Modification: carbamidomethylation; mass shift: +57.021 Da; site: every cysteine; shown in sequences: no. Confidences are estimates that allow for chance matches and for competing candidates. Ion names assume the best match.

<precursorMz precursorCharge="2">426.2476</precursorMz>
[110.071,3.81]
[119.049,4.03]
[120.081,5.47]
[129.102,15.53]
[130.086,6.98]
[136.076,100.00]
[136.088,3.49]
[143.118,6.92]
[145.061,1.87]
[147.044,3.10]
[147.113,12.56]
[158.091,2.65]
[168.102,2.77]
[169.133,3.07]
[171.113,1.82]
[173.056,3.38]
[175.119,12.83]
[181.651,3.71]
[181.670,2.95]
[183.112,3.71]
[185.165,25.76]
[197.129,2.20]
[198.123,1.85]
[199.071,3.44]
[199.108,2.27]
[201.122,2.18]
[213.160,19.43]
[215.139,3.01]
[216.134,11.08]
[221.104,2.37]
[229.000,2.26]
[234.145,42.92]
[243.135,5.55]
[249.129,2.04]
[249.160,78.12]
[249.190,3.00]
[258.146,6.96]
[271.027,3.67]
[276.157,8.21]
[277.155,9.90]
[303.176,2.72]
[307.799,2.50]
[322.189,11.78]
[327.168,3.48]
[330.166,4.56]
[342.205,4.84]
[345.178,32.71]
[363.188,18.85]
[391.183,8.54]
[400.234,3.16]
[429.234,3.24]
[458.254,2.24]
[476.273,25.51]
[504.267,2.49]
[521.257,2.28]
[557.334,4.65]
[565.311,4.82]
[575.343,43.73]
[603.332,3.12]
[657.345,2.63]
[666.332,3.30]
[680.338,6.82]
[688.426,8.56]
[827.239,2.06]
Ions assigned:
129.102 → y1-H2O
130.086 → y1-NH3
136.076 → Imm-Y
147.113 → y1
185.165 → int. IV-CO
213.160 → int. IV
215.139 → int. LE-CO
216.134 → y2-H2O
234.145 → y2
243.135 → int. LE
249.160 → a2
277.155 → b2
330.166 → int. LES
342.205 → int. VLE
345.178 → y3-H2O
363.188 → y3
429.234 → int. VLES
476.273 → y4
557.334 → y5-H2O
575.343 → y5
688.426 → y6
What it could be:
1. YIVLESK | near certain
Modified residues: none
Intensity explained: 74%
Bonds covered: 6 of 6
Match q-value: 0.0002
From protein: Uncharacterized protein (Rv0108c, O53630)
Location: 23-29
Protein's organism: Mycobacterium tuberculosis
Precursor neutral mass: 850.481 Da

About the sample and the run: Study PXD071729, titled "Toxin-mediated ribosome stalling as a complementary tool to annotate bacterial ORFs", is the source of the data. In terms of species, the sample is from Mycobacterium tuberculosis H37Rv. Digestion was done with trypsin. Data acquired on Orbitrap Eclipse.